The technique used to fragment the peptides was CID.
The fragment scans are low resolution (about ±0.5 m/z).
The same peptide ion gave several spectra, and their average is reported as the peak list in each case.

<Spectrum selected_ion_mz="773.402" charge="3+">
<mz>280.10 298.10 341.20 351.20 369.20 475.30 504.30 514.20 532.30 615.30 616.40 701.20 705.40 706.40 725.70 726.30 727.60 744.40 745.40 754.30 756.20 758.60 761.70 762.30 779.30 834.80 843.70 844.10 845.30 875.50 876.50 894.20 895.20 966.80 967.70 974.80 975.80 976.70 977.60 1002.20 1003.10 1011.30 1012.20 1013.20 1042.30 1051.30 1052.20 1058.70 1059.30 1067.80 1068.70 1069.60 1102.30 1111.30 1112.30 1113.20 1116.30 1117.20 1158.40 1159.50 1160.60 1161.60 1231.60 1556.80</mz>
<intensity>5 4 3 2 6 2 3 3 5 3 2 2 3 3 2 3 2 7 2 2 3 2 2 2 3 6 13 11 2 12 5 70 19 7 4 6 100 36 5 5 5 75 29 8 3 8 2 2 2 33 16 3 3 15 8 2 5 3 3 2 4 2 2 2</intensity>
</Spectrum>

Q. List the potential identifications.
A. PSIAYTEPEVAWVGLTEKEAK
Conf.: 0.99

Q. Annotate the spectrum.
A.
280.10  b3-H2O
298.10  b3
369.20  b4
475.30  y4
504.30  a5
532.30  b5
615.30  b6-H2O
705.40  y6
744.40  b7-H2O
745.40  b7-H2O M+1
762.30  b7
843.70  y15 2+
875.50  y8
876.50  y8 M+1
894.20  y16 2+
975.80  y17 2+
1011.30  y18 2+
1051.30  b19 2+
1067.80  y19 2+
1111.30  y20 2+
1158.40  b11
1159.50  b11 M+1
1160.60  y10
1161.60  y10 M+1
1231.60  y11
1556.80  y14

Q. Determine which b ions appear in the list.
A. b3, b4, b5, b7, b11 and b19.

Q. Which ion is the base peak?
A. Ion y17 2+ is the peak at m/z 975.80: the last 17 residues (YTEPEVAWVGLTEKEAK), charge 2+.

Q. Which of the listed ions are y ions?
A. y4, y6, y8, y10, y11, y14, y15, y16, y17, y18, y19 and y20.